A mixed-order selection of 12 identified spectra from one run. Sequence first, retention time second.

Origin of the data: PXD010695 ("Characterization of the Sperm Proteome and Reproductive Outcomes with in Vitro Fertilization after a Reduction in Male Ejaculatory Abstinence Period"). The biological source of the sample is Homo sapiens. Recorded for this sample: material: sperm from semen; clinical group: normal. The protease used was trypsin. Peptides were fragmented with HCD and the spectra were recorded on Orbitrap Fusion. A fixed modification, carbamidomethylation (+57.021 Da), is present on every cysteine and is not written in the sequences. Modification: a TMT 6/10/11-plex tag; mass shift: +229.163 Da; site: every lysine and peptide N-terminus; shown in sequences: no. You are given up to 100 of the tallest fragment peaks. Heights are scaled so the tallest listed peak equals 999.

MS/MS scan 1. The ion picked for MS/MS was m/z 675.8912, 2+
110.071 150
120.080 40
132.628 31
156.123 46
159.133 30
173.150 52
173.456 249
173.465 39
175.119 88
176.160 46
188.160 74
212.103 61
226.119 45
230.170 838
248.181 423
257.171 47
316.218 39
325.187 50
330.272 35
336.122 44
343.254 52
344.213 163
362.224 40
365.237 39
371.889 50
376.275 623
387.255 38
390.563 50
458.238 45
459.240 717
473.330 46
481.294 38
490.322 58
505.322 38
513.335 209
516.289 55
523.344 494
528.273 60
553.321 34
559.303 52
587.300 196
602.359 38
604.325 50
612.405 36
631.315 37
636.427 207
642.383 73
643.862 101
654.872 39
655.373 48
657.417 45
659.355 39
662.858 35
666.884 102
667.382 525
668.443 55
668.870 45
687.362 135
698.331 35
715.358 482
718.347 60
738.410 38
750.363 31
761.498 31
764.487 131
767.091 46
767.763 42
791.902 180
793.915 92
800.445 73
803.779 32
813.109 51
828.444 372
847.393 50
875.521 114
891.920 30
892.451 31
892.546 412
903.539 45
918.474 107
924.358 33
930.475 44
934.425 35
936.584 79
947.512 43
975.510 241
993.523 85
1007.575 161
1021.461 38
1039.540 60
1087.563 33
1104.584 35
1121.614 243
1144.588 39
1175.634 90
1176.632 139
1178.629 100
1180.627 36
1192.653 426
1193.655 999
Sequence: NDQQIFK
How sure: 99%
Assignments: y1 = 376.275, y2 = 523.344, y3 = 636.427, y4 = 764.487, y5 = 892.546, y6 = 1007.575, b1 = 344.213, b2 = 459.240, b3 = 587.300, b4 = 715.358, b5 = 828.444, b6 = 975.510, y5-17 = 875.521, b4-17 = 698.331, a1 = 316.218, a3 = 559.303, a4 = 687.362, a5 = 800.445, a6 = 947.512, precursor-18^2+ = 666.884, precursor-17^2+ = 667.382, F immonium = 120.080, cleaved tag = 230.170
Recorded at 20.4 min

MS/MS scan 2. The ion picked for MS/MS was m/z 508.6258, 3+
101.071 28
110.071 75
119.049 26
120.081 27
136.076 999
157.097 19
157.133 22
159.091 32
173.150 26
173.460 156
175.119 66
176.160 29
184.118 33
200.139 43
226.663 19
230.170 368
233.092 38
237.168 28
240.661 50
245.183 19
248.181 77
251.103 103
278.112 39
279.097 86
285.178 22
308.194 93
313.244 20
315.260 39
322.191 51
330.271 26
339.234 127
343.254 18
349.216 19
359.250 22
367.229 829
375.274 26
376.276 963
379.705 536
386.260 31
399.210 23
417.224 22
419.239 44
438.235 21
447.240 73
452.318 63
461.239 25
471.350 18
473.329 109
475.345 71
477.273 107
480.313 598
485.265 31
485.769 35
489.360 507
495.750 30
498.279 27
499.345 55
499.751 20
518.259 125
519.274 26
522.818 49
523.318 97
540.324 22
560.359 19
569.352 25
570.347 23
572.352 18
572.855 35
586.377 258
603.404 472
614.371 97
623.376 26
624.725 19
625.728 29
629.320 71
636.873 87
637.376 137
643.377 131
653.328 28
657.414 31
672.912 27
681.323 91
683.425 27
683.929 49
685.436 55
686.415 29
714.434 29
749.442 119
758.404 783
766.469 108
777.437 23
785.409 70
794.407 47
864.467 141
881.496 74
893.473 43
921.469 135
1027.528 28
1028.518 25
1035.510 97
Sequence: HIYDYNLK
How sure: 99%
Assignments: y1 = 376.276, y2 = 489.360, y2^2+ = 245.183, y3 = 603.404, y4 = 766.469, y5 = 881.496, b1 = 367.229, b1^2+ = 184.118, b2 = 480.313, b2^2+ = 240.661, b3 = 643.377, b3^2+ = 322.191, b4 = 758.404, b4^2+ = 379.705, b5 = 921.469, b5^2+ = 461.239, b6 = 1035.510, b6^2+ = 518.259, y1-17 = 359.250, y2-18 = 471.350, y3-17 = 586.377, y4-17 = 749.442, y5-17 = 864.467, y6-17 = 1027.528, a1 = 339.234, a2 = 452.318, a5 = 893.473, YD-28 internal = 251.103, YN internal = 278.112, YD internal = 279.097, H immonium = 110.071, Y immonium = 136.076, cleaved tag = 230.170
Recorded at 20.6 min

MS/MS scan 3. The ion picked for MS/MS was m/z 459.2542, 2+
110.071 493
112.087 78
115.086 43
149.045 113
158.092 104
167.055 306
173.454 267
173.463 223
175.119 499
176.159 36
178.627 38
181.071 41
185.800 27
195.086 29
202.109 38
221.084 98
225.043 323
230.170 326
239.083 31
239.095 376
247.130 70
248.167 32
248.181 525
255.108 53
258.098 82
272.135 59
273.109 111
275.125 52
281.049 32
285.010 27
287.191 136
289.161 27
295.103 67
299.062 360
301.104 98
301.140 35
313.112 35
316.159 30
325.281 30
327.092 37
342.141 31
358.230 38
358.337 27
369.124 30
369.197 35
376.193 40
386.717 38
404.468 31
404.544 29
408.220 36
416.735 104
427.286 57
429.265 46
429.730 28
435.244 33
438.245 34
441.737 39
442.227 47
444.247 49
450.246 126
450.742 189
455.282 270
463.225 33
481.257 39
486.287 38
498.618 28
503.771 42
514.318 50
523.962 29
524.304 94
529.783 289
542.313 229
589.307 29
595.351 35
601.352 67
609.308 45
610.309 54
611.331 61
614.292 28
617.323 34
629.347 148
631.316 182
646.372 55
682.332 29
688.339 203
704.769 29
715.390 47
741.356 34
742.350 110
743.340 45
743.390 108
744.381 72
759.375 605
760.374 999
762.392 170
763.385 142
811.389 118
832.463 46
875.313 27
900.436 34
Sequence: GPASSNR
How sure: 95%
Assignments: y1 = 175.119, y2 = 289.161, y3 = 376.193, y4 = 463.225, y6 = 631.316, y6^2+ = 316.159, b1 = 287.191, b3 = 455.282, b4 = 542.313, b5 = 629.347, b6 = 743.390, y1-17 = 158.092, y2-17 = 272.135, y6-17 = 614.292, b4-18 = 524.304, b5-18 = 611.331, a3 = 427.286, a4 = 514.318, a5 = 601.352, a6 = 715.390, precursor-18^2+ = 450.246, precursor-17^2+ = 450.742, R-17 immonium = 112.087, cleaved tag = 230.170
Recorded at 6.6 min

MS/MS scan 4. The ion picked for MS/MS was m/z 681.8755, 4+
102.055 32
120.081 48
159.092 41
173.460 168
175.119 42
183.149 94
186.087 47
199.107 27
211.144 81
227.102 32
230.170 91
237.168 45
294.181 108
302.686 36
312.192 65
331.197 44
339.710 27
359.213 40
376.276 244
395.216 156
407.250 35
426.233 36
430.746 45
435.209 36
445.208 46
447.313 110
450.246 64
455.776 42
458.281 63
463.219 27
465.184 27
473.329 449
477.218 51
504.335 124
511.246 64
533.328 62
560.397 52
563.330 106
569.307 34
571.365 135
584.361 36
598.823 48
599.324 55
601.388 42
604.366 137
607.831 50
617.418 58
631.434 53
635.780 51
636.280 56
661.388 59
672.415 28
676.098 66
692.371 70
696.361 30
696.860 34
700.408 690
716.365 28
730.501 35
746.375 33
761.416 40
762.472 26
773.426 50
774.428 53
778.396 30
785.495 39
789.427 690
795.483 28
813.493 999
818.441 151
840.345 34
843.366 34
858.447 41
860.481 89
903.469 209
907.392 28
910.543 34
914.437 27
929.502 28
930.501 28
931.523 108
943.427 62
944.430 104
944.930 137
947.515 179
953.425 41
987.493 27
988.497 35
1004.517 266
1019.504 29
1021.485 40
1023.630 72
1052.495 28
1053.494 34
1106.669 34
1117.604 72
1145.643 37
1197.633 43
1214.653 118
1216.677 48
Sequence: VGFAGQASPTYTVATILGCQPK
How sure: 99%
Assignments: y1 = 376.276, y2 = 473.329, y2^2+ = 237.168, y3 = 601.388, y4 = 761.416, y5 = 818.441, y6 = 931.523, b3 = 533.328, b4 = 604.366, b5 = 661.388, b7 = 860.481, b8 = 947.515, y3-17 = 584.361, b8-18 = 929.502, PTYT internal = 463.219, F immonium = 120.081, cleaved tag = 230.170, b8-18 13C = 930.501
Recorded at 33.6 min

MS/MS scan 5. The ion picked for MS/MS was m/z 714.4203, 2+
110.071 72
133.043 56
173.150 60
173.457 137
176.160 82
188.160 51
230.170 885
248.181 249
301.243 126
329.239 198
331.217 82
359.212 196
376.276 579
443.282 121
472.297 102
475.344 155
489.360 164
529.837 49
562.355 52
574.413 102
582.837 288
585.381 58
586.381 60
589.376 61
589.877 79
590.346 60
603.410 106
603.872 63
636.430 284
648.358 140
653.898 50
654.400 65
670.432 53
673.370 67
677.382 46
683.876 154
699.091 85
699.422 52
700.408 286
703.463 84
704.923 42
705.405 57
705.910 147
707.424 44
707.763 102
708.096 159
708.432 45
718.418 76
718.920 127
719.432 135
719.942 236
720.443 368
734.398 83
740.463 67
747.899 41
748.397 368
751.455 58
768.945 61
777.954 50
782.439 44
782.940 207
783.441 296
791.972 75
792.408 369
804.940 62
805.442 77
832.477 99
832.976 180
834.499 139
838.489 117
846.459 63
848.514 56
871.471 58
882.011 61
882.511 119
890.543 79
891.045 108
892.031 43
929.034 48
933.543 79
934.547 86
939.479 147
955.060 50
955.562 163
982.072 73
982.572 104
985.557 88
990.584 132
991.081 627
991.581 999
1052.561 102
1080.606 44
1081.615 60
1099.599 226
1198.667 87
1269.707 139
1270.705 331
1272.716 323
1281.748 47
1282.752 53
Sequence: VNFSDFIK
How sure: 99%
Assignments: y1 = 376.276, y2 = 489.360, y3 = 636.430, y4 = 751.455, y5 = 838.489, y6 = 985.557, y7 = 1099.599, b1 = 329.239, b2 = 443.282, b3 = 590.346, b4 = 677.382, b5 = 792.408, b6 = 939.479, b7 = 1052.561, a1 = 301.243, a3 = 562.355, precursor-17^2+ = 705.910, cleaved tag = 230.170
Likely interfering peptide: EILDKFTEEVVK, 3+, precursor 713.10. Ions: b2 = 472.297, y2 = 475.344, y3 = 574.413, b3 = 585.381, b4 = 700.408, y6 = 933.543, y7 = 1080.606
Recorded at 32.1 min

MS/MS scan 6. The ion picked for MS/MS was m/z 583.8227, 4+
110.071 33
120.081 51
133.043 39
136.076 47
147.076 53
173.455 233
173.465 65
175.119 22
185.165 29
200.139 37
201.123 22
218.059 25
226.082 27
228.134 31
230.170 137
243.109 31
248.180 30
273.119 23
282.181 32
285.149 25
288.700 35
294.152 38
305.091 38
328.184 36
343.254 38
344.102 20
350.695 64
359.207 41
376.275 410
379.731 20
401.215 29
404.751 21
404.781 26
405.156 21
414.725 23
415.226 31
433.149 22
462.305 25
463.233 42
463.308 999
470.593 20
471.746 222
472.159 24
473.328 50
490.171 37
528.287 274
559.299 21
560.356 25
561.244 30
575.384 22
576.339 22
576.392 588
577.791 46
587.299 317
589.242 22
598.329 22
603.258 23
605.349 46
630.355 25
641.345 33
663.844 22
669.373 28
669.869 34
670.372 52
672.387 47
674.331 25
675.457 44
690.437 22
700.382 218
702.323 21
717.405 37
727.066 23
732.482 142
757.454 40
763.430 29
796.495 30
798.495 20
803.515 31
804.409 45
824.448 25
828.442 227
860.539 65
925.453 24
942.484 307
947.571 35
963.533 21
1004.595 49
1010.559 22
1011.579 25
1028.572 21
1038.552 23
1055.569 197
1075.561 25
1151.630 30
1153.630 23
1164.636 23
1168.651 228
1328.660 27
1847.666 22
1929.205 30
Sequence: NENLQNLLCGSGAGVISK
How sure: 99%
Assignments: y1 = 376.275, y2 = 463.308, y3 = 576.392, y3^2+ = 288.700, y4 = 675.457, y5 = 732.482, y6 = 803.515, y7 = 860.539, y8 = 947.571, y9 = 1004.595, b3 = 587.299, b4 = 700.382, b5 = 828.442, b6 = 942.484, b7 = 1055.569, b8 = 1168.651, y11-18^2+ = 630.355, b6-17 = 925.453, b8-17 = 1151.630, a3 = 559.299, a4 = 672.387, NL-28 internal = 200.139, IS internal = 201.123, CG internal = 218.059, NL internal = 228.134, QN internal = 243.109, GSGA internal = 273.119, CGS internal = 305.091, C(cam) immonium = 133.043, cleaved tag = 230.170
Recorded at 30.4 min

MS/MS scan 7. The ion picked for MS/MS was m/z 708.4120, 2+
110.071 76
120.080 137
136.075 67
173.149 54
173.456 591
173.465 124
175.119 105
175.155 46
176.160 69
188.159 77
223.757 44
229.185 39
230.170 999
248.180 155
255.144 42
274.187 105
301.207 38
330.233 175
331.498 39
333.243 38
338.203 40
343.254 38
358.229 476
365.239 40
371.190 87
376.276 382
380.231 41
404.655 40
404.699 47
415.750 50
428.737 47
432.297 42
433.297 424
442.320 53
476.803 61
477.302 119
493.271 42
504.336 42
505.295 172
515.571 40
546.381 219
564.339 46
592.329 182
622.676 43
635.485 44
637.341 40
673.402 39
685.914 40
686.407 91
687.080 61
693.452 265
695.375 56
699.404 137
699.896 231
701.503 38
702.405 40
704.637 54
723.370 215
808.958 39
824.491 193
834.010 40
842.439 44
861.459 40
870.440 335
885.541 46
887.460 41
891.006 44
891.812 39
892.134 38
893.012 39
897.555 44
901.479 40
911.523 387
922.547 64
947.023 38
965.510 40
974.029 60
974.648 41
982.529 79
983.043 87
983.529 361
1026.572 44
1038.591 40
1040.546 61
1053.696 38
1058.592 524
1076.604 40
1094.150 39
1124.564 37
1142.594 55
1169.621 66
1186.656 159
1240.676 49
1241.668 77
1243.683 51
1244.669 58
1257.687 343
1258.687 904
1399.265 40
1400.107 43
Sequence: QFSMFLGK
How sure: 99%
Assignments: y1 = 376.276, y2 = 433.297, y3 = 546.381, y4 = 693.452, y5 = 824.491, y6 = 911.523, y7 = 1058.592, b1 = 358.229, b2 = 505.295, b3 = 592.329, b4 = 723.370, b5 = 870.440, b6 = 983.529, b7 = 1040.546, b6-18 = 965.510, a1 = 330.233, a2 = 477.302, a3 = 564.339, a4 = 695.375, a5 = 842.439, precursor-18^2+ = 699.404, precursor-17^2+ = 699.896, F immonium = 120.080, cleaved tag = 230.170
Recorded at 39.3 min

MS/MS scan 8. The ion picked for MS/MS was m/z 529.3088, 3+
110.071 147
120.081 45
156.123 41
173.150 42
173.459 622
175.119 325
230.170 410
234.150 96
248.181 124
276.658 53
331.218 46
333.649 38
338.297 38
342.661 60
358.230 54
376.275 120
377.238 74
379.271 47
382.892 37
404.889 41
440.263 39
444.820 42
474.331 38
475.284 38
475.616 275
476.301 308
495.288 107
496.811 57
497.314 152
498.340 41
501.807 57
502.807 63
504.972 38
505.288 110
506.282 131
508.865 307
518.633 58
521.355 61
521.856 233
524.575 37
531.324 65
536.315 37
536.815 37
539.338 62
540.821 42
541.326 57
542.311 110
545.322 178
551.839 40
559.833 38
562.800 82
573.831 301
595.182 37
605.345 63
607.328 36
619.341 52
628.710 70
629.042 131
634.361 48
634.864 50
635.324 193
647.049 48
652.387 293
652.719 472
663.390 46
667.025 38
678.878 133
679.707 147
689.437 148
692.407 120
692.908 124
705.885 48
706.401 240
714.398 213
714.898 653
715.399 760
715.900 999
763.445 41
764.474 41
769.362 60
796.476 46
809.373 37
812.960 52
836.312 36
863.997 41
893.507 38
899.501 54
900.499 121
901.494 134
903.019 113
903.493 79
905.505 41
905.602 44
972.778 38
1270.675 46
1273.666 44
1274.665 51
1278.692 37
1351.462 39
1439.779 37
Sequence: FEEPKGPPAR
How sure: 95%
Assignments: y1 = 175.119, y4 = 440.263, y7^2+ = 476.301, y8^2+ = 540.821, y9^2+ = 605.345, b1 = 377.238, b2 = 506.282, b3 = 635.324, b5^2+ = 545.322, b6^2+ = 573.831, b9^2+ = 706.401, b5-18^2+ = 536.315, a3 = 607.328, F immonium = 120.081, cleaved tag = 230.170, b5-18^2+ 13C = 536.815
Recorded at 17.1 min

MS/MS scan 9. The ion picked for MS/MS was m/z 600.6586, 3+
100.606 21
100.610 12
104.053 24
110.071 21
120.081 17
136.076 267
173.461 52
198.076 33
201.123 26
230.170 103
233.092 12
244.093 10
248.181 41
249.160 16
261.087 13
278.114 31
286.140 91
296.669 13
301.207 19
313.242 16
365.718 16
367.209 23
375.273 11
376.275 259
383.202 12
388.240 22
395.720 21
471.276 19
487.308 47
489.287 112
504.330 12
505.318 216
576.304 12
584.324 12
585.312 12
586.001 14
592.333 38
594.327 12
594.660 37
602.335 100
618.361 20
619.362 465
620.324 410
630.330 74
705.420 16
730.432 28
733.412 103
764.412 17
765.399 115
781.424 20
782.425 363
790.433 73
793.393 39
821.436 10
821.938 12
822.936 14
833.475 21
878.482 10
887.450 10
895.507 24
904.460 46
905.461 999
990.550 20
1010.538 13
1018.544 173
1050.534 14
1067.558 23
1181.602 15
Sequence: ASTMLGDIYNEK
How sure: 99%
Assignments: y1 = 376.275, y2 = 505.318, y3 = 619.362, y4 = 782.425, y5 = 895.507, y6 = 1010.538, y7 = 1067.558, b1 = 301.207, b2 = 388.240, b3 = 489.287, b4 = 620.324, b5 = 733.412, b6 = 790.433, b7 = 905.461, b8 = 1018.544, b9 = 1181.602, y2-18 = 487.308, y3-17 = 602.335, y4-18 = 764.412, y4-17 = 765.399, y4-17^2+ = 383.202, y5-17 = 878.482, y7-17 = 1050.534, b3-18 = 471.276, b7-18 = 887.450, a4 = 592.333, a5 = 705.420, a8 = 990.550, precursor-18^3+ = 594.660, NE internal = 244.093, YN internal = 278.114, LGD internal = 286.140, M immonium = 104.053, Y immonium = 136.076, cleaved tag = 230.170
Recorded at 28.3 min

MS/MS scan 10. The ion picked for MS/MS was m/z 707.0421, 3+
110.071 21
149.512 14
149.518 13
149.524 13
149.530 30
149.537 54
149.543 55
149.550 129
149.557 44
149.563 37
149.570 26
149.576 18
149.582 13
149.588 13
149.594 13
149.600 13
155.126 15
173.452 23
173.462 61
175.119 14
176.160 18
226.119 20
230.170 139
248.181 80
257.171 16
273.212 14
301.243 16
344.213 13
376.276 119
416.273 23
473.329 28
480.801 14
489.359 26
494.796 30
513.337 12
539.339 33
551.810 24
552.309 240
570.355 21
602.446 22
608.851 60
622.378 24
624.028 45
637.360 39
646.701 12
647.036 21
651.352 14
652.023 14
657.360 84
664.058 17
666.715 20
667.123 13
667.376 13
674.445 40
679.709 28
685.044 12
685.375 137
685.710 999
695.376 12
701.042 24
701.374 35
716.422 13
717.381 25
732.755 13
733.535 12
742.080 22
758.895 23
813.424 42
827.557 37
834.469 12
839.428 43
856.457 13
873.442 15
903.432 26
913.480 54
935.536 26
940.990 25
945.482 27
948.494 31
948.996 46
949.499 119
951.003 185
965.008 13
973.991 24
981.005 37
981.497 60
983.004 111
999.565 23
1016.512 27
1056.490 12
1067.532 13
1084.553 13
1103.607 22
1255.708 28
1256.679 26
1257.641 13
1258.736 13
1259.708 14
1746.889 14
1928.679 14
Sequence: NGKTEDLGCM[+15.9949]YK
How sure: 99%
Assignments: y1 = 376.276, y2 = 539.339, y5 = 903.432, y6 = 1016.512, b1 = 344.213, b5^2+ = 494.796, b6 = 1103.607, b6^2+ = 552.309, b7^2+ = 608.851, b8^2+ = 637.360, b9^2+ = 717.381, y3-64 = 622.378, y5-64 = 839.428, y7-64 = 1067.532, b8-18 = 1255.708, b8-17 = 1256.679, precursor-64^3+ = 685.710, precursor-18^3+ = 701.042, precursor-17^3+ = 701.374, cleaved tag = 230.170
Recorded at 17.6 min

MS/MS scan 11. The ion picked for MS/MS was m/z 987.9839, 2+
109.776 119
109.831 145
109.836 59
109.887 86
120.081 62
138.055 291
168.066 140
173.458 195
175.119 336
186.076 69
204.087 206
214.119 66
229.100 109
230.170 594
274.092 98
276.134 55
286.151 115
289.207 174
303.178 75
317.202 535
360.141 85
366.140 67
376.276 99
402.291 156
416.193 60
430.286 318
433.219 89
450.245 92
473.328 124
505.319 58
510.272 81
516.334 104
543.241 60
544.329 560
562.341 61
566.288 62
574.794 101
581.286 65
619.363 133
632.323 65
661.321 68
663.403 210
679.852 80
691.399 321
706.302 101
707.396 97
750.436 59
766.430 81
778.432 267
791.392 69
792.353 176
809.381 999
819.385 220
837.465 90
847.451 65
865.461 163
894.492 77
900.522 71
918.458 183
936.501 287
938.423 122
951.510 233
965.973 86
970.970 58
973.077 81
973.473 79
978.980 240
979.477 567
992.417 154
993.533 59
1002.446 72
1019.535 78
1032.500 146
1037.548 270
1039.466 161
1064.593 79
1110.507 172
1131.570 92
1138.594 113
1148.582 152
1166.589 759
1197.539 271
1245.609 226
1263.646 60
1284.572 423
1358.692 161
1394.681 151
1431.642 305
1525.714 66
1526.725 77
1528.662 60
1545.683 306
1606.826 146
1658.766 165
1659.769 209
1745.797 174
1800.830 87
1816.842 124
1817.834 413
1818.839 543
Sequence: SLNFSSATEPMMFQR
How sure: 99%
Assignments: y1 = 175.119, y2 = 303.178, y3 = 450.245, y4 = 581.286, y6 = 809.381, y7 = 938.423, y8 = 1039.466, y9 = 1110.507, y10 = 1197.539, y11 = 1284.572, y12 = 1431.642, y13 = 1545.683, y14 = 1658.766, b1 = 317.202, b2 = 430.286, b3 = 544.329, b4 = 691.399, b5 = 778.432, b6 = 865.461, b7 = 936.501, b8 = 1037.548, b9 = 1166.589, b10 = 1263.646, b11 = 1394.681, b12 = 1525.714, y2-17 = 286.151, y3-17 = 433.219, y6-17 = 792.353, y13-17 = 1528.662, b6-18 = 847.451, b8-18 = 1019.535, b9-18 = 1148.582, a1 = 289.207, a2 = 402.291, a3 = 516.334, a4 = 663.403, a5 = 750.436, a6 = 837.465, a9 = 1138.594, precursor-18^2+ = 978.980, precursor-17^2+ = 979.477, PM internal = 229.100, FQ internal = 276.134, PMM internal = 360.141, F immonium = 120.081, cleaved tag = 230.170, b12 13C = 1526.725, y14 13C = 1659.769
Recorded at 29.7 min

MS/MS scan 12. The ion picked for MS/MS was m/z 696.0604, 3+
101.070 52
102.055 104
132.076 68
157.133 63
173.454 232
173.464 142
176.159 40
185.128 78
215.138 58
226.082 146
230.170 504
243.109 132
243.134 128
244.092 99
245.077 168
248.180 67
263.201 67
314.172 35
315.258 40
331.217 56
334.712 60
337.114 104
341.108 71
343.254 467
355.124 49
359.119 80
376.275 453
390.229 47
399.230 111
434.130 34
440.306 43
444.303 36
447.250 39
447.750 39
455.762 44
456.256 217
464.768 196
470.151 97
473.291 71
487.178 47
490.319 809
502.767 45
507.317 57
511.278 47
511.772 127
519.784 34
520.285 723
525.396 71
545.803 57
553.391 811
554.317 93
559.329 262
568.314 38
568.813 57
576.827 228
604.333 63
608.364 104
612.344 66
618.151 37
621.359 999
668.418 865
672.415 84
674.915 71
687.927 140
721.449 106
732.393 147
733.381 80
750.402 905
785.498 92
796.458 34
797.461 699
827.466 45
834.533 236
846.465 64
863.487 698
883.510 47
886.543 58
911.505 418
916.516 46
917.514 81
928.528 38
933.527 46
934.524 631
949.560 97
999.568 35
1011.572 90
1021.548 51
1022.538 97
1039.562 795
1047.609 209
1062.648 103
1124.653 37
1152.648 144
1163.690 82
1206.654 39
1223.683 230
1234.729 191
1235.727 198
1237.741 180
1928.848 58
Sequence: LPIDENQLALEMNK
How sure: 99%
Assignments: y1 = 376.275, y2 = 490.319, y3 = 621.359, y4 = 750.402, y5 = 863.487, y6 = 934.524, y7 = 1047.609, b1 = 343.254, b2 = 440.306, b3 = 553.391, b4 = 668.418, b5 = 797.461, b6 = 911.505, b7 = 1039.562, b8 = 1152.648, b9 = 1223.683, y2-17 = 473.291, y3-17 = 604.333, y4-18 = 732.393, y4-17 = 733.381, y5-17 = 846.465, y6-18 = 916.516, b7-18 = 1021.548, b7-17 = 1022.538, b9-17 = 1206.654, a1 = 315.258, a3 = 525.396, a6 = 883.510, a7 = 1011.572, a8 = 1124.653, LA-28 internal = 157.133, LA internal = 185.128, LE-28 internal = 215.138, EN-18 internal = 226.082, NQ internal = 243.109, LE internal = 243.134, EN internal = 244.092, DE internal = 245.077, ALE internal = 314.172, DEN-18 internal = 341.108, DEN internal = 359.119, DENQ internal = 487.178, Q immonium = 101.070, E immonium = 102.055, cleaved tag = 230.170
Recorded at 31.4 min